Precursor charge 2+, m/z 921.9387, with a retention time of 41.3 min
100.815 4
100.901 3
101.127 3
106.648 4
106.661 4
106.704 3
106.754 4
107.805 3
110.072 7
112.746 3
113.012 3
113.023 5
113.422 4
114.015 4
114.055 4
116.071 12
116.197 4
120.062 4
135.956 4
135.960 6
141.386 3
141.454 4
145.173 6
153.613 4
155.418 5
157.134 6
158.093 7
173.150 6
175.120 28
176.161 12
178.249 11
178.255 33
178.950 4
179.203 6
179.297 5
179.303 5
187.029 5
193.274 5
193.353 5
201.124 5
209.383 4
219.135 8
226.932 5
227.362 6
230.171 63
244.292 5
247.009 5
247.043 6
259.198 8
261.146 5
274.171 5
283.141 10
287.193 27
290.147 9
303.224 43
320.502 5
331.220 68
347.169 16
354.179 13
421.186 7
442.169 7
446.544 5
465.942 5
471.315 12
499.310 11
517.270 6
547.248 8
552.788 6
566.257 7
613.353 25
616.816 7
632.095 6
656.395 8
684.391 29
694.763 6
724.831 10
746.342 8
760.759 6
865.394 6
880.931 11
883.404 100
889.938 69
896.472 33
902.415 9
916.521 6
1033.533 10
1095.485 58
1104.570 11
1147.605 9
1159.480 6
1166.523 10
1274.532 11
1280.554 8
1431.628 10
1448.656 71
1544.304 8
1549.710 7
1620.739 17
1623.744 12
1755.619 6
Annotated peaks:
175.120,y1 +R
290.147,y2 +D
1159.480,y10
331.220,b1 +(tmt)-T
499.310,b3 +PA
613.353,b4 +N
684.391,b5 +A
896.472,b7 +PD
1033.533,b8 +H
517.270,b8(2+)
1104.570,b9 +A
552.788,b9(2+)
616.816,b10(2+) +Q
158.093,y1-17
547.248,y5-64
746.342,y7-64
883.404,y8-64
1095.485,y10-64
1166.523,y11-64
1448.656,y14-64
303.224,a1
471.315,a3
656.395,a5
889.938,parent-64(2+)
283.141,internal PAN
354.179,internal PANA
421.186,internal APDH
566.257,internal PANAPD
110.072,immonium H
230.171,tag ion
Possible identities:
- (tmt)-TPANAPDHAQSSM(ox)DR [confident]
Calculated mass: 1841.8529 Da; Matched intensity: 61%; Bond coverage: 10 of 14; Organism: Desulfitobacterium hafniense; Observed mass: 1841.863 Da; Order not fixed by the main ion series: P2-A3, P6-D7, S11-M13

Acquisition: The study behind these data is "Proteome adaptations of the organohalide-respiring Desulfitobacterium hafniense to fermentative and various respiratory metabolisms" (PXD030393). Sample species: Desulfitobacterium hafniense DCB-2. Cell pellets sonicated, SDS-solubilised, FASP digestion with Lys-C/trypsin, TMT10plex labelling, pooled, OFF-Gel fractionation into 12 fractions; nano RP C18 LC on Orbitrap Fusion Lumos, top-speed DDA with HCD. Recorded for this sample: strain: DCB-2; material: cells; extract: OFF-Gel peptide fraction; fraction: 05. Digest: trypsin. The mass spectrometer used was Orbitrap Fusion Lumos, with HCD as the fragmentation method.